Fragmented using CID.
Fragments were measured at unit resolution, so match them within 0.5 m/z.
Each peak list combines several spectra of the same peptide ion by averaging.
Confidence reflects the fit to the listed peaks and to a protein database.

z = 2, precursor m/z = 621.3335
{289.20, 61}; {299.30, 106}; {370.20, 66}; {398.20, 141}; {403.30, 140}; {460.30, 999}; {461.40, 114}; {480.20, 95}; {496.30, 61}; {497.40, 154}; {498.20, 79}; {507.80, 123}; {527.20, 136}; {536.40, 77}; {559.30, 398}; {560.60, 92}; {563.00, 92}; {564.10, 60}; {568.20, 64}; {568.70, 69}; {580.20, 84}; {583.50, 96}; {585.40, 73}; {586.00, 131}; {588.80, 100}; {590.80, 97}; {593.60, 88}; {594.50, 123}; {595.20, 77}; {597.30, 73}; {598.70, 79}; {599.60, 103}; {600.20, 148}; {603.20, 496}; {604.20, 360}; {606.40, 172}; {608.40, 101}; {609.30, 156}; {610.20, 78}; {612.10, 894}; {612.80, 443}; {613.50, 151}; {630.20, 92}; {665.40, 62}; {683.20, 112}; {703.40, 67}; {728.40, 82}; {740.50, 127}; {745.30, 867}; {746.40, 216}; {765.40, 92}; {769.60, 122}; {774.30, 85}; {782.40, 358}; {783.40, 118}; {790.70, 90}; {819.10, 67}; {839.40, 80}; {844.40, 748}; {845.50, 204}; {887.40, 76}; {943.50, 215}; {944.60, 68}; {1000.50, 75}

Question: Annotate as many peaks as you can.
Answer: 289.20 = y2, 403.30 = y3, 460.30 = y4, 559.30 = y5, 630.20 = y6, 745.30 = y7, 844.40 = y8, 943.50 = y9, 536.40 = y10^2, 299.30 = b3, 398.20 = b4, 497.40 = b5, 683.20 = b7, 782.40 = b8, 839.40 = b9, 728.40 = y7-17, 480.20 = b5-17, 595.20 = b6-17, 665.40 = b7-18, 765.40 = b8-17, 370.20 = a4, 612.80 = p-18^2, 461.40 = y4+i, 746.40 = y7+i, 783.40 = b8+i, 845.50 = y8+i, 944.60 = y9+i

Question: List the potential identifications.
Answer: IGQVVDAVGNNR - 0.99

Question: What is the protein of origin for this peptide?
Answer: Ubiquitin homeostasis protein lub1 (lub1, O94289), residues 364 to 375.

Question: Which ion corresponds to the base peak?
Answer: The ion observed at m/z 460.30 is y4. It represents the last 4 residues (GNNR), charge 1+.

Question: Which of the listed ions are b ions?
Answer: b3, b4, b5, b7, b8 and b9.